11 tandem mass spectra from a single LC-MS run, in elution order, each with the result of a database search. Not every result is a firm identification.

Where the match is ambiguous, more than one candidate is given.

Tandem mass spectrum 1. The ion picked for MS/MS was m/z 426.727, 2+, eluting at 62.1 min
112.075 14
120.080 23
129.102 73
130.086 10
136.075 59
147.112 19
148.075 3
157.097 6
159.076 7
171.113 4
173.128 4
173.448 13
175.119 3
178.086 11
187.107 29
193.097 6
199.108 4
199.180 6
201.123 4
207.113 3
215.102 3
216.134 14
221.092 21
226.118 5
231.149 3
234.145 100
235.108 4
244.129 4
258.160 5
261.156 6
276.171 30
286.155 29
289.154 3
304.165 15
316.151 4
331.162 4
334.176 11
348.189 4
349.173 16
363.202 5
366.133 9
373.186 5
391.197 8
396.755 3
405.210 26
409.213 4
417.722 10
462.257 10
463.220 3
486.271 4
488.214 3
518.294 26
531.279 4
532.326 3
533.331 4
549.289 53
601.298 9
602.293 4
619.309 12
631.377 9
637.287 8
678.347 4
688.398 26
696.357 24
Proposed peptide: [Formyl]-KFSLDSK
Confidence: 90%
Elemental formula: C38H61N9O13
Monoisotopic mass: 851.4389 Da
Matched peaks: 120.080 F immonium; 129.102 a1; 130.086 y1-NH3; 147.112 y1; 157.097 b1; 173.128 internal-SL-CO; 201.123 internal-SL; 207.113 internal-FS-CO; 216.134 y2-H2O; 234.145 y2; 235.108 internal-FS; 244.129 b4-NH3^2; 276.171 a2; 286.155 b2-H2O; 304.165 b2; 316.151 internal-SLD; 331.162 y3-H2O; 348.189 internal-FSL; 349.173 y3; 363.202 a3; 373.186 b3-H2O; 391.197 b3; 417.722 prec-H2O^2; 462.257 y4; 463.220 internal-FSLD; 486.271 b4-H2O; 531.279 y5-H2O; 549.289 y5; 601.298 b5-H2O; 619.309 b5; 678.347 y6-H2O; 696.357 y6

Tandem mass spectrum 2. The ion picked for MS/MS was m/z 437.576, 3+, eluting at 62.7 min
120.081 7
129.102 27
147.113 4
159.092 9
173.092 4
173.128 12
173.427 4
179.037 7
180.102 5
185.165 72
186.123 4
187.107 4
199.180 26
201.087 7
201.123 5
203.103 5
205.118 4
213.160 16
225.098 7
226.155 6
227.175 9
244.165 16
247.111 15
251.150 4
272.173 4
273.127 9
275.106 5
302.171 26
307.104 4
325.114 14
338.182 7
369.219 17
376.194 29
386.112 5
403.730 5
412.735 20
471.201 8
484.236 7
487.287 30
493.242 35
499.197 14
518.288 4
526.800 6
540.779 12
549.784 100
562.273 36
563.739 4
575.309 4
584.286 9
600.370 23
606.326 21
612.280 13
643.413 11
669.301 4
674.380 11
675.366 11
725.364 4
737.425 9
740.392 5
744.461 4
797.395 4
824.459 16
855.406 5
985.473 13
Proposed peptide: VILC[+58.0055]SHLGK[+58.0055]PK
Confidence: 40%
Matched peaks: 129.102 y1-H2O; 147.113 y1; 185.165 a2; 199.180 internal-IL-CO; 213.160 b2; 225.098 internal-SH; 226.155 y2-H2O; 227.175 internal-IL; 244.165 y2; 247.111 internal-LC[+58.0055]-CO; 251.150 internal-HL; 275.106 internal-LC[+58.0055]; 338.182 internal-SHL; 369.219 y6^2; 386.112 internal-C[+58.0055]SH; 403.730 y7-H2O^2; 412.735 y7^2; 484.236 y8-H2O^2; 487.287 y4; 493.242 y8^2; 499.197 internal-LC[+58.0055]SH; 540.779 y9-H2O^2; 549.784 y9^2; 600.370 y5; 606.326 y10^2; 737.425 y6; 824.459 y7; 985.473 y8

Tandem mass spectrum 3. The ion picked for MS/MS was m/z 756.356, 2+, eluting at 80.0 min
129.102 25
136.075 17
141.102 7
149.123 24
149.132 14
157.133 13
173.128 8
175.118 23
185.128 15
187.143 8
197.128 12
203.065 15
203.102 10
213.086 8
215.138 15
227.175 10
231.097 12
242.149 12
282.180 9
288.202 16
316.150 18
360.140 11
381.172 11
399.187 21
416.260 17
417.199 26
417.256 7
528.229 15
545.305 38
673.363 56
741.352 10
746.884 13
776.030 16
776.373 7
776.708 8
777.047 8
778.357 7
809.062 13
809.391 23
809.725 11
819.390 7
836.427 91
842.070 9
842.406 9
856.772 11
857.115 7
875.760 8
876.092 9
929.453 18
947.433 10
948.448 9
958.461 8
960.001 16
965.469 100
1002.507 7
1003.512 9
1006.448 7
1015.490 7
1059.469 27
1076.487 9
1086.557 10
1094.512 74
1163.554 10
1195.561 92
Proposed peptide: SDITEEYQEQLR picked at isotope +1
Confidence: 99%
Elemental formula: C63H99N17O26
Monoisotopic mass: 1509.6947 Da
Matched peaks: 136.075 Y immonium; 175.118 y1; 187.143 internal-IT-CO; 197.128 internal-IT-H2O; 203.065 b2; 203.102 internal-TE-CO; 213.086 internal-TE-H2O; 215.138 internal-IT; 231.097 internal-TE; 242.149 internal-QL; 288.202 y2; 316.150 b3; 360.140 internal-TEE; 399.187 b4-H2O; 416.260 y3; 417.199 b4; 528.229 b5-H2O; 545.305 y4; 673.363 y5; 836.427 y6; 948.448 y7-NH3; 965.469 y7; 1094.512 y8; 1195.561 y9

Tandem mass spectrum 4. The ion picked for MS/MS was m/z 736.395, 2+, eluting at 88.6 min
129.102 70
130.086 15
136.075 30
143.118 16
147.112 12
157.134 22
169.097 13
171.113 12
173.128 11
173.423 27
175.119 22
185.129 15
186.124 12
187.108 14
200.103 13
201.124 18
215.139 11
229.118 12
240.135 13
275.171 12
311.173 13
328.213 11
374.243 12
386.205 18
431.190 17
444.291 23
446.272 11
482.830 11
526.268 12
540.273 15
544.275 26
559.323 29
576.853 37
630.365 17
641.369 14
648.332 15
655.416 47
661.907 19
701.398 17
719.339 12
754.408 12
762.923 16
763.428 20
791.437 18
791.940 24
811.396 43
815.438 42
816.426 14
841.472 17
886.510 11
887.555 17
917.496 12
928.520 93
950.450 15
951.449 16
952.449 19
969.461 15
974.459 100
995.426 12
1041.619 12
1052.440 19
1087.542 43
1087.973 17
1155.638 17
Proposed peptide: STQNILNAAN[Deamidated]GVIR
Confidence: 98%
Elemental formula: C61H106N20O22
Monoisotopic mass: 1470.7791 Da
Matched peaks: 175.119 y1; 431.190 b4; 444.291 y4; 526.268 b5-H2O; 544.275 b5; 559.323 y5; 630.365 y6; 701.398 y7; 815.438 y8; 928.520 y9; 1041.619 y10; 1155.638 y11

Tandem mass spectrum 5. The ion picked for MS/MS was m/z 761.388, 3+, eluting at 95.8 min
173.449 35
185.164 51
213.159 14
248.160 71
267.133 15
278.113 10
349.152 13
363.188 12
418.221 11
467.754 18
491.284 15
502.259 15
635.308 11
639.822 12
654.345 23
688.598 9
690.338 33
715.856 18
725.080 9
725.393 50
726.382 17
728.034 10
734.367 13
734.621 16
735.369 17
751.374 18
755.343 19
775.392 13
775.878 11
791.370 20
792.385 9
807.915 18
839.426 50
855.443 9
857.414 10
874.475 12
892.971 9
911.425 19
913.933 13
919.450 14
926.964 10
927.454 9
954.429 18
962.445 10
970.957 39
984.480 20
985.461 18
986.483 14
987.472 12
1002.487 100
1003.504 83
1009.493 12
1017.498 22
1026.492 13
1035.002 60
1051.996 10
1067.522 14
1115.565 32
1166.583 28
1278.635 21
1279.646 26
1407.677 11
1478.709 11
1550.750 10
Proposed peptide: VIKNNYAAEYIYNAYKDTK picked at isotope +1
Confidence: 99%
Elemental formula: C105H157N25O32
Monoisotopic mass: 2280.1426 Da
Matched peaks: 185.164 a2; 213.159 b2; 248.160 y2; 278.113 internal-NY; 349.152 internal-NYA; 363.188 y3; 491.284 y4; 502.259 b9^2; 639.822 y10^2; 654.345 y5; 690.338 y17^3; 725.393 y6; 728.034 y18^3; 775.392 y13^2; 839.426 y7; 874.475 b8; 913.933 y15^2; 962.445 y16-NH3^2; 970.957 y16^2; 984.480 y8-H2O; 985.461 y8-NH3; 986.483 b9-NH3; 1002.487 y8; 1003.504 b9; 1017.498 b17^2; 1026.492 y17-NH3^2; 1035.002 y17^2; 1115.565 y9; 1166.583 b10; 1278.635 y10; 1279.646 y10 iso1; 1407.677 y11; 1478.709 y12

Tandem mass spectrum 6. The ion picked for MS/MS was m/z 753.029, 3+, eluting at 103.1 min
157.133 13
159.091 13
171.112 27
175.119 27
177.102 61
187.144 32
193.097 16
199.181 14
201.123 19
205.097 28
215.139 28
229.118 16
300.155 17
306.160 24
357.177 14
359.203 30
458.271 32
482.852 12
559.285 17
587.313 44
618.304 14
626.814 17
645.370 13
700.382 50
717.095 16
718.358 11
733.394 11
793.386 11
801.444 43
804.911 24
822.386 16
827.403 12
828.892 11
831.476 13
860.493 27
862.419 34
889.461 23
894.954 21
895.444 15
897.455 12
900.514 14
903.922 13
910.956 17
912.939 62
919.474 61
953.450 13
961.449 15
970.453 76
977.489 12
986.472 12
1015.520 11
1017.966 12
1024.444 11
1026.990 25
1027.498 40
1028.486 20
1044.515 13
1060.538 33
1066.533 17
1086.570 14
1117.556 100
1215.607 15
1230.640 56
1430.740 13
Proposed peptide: GFLDTN[Deamidated]GAHQEADVTLEVPSR
Confidence: 98%
Elemental formula: C96H149N27O36
Monoisotopic mass: 2256.0659 Da
Matched peaks: 175.119 y1; 177.102 a2; 205.097 b2; 359.203 y3; 458.271 y4; 587.313 y5; 801.444 y7; 862.419 y16^2; 900.514 y8; 912.939 y17^2; 961.449 y18-H2O^2; 970.453 y18^2; 1024.444 b10-H2O; 1026.990 y19^2; 1027.498 y19^2 iso1; 1086.570 y10

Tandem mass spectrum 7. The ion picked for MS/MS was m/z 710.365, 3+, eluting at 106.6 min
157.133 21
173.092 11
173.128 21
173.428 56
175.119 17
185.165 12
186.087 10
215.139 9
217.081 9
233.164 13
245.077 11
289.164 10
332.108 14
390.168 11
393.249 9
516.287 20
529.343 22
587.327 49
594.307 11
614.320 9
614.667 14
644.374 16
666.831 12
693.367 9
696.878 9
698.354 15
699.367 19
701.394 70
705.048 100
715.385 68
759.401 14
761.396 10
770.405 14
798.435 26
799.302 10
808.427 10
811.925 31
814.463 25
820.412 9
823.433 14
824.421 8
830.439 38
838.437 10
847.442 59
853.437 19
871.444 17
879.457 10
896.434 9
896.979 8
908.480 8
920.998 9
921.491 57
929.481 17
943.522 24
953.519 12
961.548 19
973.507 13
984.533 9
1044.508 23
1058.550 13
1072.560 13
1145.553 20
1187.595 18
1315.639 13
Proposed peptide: GEIK[Carboxymethyl]NVATLTDDVQANINR
Confidence: 40%
Matched peaks: 175.119 y1; 289.164 y2; 332.108 internal-TDD; 516.287 y4; 587.327 y5; 698.354 y6-NH3; 699.367 b6; 715.385 y6; 770.405 b7; 814.463 y7; 853.437 b8-H2O; 871.444 b8; 929.481 y8; 984.533 b9; 1044.508 y9; 1145.553 y10; 1315.639 b12

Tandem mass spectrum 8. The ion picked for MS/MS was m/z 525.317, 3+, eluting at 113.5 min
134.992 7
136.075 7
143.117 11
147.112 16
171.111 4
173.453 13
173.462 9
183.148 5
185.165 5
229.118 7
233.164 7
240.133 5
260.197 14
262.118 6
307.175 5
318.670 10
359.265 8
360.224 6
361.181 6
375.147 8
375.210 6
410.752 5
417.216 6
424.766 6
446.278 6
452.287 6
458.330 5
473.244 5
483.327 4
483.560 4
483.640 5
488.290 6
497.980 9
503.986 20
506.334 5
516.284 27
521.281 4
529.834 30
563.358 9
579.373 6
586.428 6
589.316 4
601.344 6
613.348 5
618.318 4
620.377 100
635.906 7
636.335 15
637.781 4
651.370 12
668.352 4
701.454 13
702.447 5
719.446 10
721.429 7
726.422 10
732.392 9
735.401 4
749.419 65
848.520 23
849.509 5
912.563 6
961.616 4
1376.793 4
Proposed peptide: [Formyl]-M[Oxidation]KLVPLFDKVVLK
Confidence: 90%
Elemental formula: C75H128N16O18S
Monoisotopic mass: 1572.9313 Da
Matched peaks: 147.112 y1; 240.133 b2-CH4SO; 260.197 y2; 307.175 b5^2; 359.265 y3; 417.216 b3; 424.766 y7^2; 452.287 b4-CH4SO; 458.330 y4; 488.290 a4; 503.986 prec-CH4SO^3; 516.284 b4; 529.834 y9^2; 579.373 y10^2; 586.428 y5; 635.906 y11^2; 701.454 y6; 726.422 b6; 848.520 y7; 961.616 y8

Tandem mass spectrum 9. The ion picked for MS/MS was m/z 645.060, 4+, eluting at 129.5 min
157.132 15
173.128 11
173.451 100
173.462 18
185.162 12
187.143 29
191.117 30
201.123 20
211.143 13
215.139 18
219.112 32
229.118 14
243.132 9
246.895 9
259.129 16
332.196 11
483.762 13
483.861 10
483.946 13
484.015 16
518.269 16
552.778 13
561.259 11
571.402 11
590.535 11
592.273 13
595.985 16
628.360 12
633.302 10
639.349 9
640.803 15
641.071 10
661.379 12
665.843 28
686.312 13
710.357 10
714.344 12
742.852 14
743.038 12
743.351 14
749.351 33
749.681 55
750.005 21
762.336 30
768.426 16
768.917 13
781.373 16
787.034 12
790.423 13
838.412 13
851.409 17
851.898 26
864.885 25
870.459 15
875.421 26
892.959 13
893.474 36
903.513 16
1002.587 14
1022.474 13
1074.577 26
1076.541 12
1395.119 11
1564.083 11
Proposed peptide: AFIPASQLSTEYVEKLEDWQGK plus a calcium ion in place of two protons (+37.947 Da), site not determined
Confidence: 40%
Matched peaks: 191.117 a2; 219.112 b2; 332.196 b3; 518.269 y4; 633.302 y5; 640.803 prec-NH3^4; 749.351 y19^3; 749.681 y19^3 iso1; 762.336 y6; 787.034 y20^3; 851.898 b15^2; 875.421 y7

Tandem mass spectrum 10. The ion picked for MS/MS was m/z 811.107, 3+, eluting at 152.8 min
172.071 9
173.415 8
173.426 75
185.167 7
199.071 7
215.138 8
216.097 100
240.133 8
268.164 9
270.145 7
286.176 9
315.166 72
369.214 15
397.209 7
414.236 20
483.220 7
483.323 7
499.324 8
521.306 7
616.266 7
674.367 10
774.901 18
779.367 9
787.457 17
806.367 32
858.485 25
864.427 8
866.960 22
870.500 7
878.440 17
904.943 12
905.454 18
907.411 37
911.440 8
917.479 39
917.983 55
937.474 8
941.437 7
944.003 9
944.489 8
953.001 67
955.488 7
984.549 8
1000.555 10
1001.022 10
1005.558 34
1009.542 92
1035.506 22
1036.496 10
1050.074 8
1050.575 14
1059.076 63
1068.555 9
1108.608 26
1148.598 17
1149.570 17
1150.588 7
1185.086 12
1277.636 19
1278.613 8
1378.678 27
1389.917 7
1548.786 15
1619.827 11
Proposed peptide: unidentified

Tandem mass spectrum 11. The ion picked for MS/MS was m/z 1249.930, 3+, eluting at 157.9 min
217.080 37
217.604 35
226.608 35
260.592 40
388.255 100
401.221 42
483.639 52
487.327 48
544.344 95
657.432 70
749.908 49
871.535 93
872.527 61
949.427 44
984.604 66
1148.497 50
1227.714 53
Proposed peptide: ALFESGGNTANM[Oxidation]PTYQLTDEDFTDGAIDVLGVLQK picked at isotope +1
Confidence: 60%
Matched peaks: 388.255 y3; 487.327 y4; 544.344 y5; 657.432 y6; 871.535 y8; 984.604 y9; 1227.714 y12

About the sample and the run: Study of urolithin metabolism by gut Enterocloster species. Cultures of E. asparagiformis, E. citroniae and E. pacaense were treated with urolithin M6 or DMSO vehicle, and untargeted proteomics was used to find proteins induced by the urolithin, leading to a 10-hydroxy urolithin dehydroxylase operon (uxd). Sample details: material: cell lysate; treatment: vehicle (DMSO); time: 4 h. Proteolysis was carried out with trypsin. These spectra were measured on Orbitrap Fusion.